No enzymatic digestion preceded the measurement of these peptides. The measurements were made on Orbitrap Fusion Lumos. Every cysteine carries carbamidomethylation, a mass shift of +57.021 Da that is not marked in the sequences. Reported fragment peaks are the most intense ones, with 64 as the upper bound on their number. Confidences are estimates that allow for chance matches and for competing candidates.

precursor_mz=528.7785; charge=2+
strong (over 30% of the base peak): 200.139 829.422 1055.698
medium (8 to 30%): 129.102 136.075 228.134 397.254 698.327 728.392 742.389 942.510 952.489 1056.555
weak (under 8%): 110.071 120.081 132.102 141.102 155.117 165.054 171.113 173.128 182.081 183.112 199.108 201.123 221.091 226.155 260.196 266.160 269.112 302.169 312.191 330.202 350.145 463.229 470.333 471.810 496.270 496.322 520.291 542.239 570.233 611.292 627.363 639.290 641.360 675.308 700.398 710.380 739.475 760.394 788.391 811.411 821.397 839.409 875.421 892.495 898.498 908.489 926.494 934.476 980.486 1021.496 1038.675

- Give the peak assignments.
  imm H at 110.071; y1 at 132.102; a2 at 200.139; b2 at 228.134; y2 at 260.196; y3 at 397.254; b8++ at 463.229; internal MVHK at 496.270; y4 at 496.322; y5 at 627.363; y6 at 742.389; y7-H2O at 811.411; y7 at 829.422; y8 at 942.510

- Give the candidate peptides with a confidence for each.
  NLSDMVHKI (very high)

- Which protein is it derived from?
  SAM domain-containing protein SAMSN-1 (SAMSN1, Q9NSI8, Homo sapiens), residues 358 to 366.